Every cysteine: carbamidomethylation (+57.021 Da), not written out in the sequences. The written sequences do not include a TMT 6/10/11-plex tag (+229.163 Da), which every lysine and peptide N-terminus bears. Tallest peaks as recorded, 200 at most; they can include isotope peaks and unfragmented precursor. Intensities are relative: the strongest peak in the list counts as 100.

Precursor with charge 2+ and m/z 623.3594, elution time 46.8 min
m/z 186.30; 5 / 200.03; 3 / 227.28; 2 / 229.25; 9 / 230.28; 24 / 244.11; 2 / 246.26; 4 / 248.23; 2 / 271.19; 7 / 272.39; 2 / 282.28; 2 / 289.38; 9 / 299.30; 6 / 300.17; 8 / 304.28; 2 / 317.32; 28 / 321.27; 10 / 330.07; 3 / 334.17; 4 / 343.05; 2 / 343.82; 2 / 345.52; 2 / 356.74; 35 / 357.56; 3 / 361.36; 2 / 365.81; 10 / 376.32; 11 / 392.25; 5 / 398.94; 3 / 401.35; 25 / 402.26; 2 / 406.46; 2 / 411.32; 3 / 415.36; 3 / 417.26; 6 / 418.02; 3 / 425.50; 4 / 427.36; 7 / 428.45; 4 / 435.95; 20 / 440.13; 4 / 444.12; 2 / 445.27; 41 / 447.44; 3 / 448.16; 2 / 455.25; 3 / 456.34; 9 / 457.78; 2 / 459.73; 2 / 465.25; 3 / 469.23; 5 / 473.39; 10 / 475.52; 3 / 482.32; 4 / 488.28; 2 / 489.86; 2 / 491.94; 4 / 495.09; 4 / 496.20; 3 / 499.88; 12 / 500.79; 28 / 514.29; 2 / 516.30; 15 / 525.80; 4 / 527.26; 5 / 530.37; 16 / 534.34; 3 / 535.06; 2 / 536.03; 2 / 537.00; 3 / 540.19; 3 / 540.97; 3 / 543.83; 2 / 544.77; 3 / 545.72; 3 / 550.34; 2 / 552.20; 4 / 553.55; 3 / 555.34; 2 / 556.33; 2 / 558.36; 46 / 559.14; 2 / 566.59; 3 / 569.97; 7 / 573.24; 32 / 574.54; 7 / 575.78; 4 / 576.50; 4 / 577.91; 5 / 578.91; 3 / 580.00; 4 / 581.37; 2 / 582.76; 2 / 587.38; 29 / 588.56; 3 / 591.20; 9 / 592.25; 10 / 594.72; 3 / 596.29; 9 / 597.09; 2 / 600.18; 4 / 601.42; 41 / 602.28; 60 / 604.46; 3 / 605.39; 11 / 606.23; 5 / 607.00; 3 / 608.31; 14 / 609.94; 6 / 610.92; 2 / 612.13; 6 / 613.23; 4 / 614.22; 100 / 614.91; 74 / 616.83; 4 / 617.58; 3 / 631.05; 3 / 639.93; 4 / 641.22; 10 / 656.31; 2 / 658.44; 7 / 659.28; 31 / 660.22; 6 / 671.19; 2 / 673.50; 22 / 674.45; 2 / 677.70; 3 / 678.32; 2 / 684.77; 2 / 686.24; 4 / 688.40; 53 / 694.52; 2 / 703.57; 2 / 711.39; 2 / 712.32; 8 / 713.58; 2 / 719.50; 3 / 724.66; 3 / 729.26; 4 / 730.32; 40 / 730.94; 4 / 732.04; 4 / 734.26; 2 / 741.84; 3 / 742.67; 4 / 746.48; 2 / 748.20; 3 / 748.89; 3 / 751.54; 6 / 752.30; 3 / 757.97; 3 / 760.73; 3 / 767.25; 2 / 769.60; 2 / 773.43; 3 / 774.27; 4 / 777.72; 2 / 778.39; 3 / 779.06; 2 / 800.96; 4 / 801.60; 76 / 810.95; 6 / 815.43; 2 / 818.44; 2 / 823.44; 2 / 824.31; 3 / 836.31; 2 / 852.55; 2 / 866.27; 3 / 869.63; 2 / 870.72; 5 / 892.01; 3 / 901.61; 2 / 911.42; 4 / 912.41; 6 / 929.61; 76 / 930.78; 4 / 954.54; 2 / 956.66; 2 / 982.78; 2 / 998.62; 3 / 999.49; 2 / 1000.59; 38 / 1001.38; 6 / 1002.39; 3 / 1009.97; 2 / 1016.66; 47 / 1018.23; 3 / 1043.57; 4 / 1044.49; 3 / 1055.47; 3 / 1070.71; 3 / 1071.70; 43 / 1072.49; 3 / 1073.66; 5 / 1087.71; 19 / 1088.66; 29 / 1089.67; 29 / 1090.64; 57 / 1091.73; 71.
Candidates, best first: {"SQLTAAQAAR": "high, 99%"}
Cleavages seen: 7 of 9
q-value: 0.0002
Observed mass: 1244.704 Da
Order not fixed by the main ion series: A6-A8
Marked peaks:
229.25: y2-NH3
246.26: y2
289.38: a1
300.17: y3-NH3
317.32: y3 or b1
401.35: y8^2
445.27: y4 or b2
456.34: y9-H2O^2
516.30: y5
530.37: a3
558.36: b3
587.38: y6
588.56: y6+i
614.22: p-H2O^2
688.40: y7
801.60: y8
929.61: y9
930.78: y9+i
1000.59: b8
1071.70: b9

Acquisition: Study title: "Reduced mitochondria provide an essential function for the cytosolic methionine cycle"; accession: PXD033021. The sample material stems from Paratrimastix pyriformis. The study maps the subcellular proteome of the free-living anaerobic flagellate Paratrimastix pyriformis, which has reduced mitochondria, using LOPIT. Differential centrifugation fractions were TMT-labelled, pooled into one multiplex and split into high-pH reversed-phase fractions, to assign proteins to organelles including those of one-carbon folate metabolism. Conditions of this sample: material: cells; tmt channels: differential centrifugation subcellular fractions (LOPIT). The peptides result from digestion with trypsin. Spectra from Orbitrap Fusion, fragmentation method CID. Fragments were measured at unit resolution, so match them within 0.5 m/z.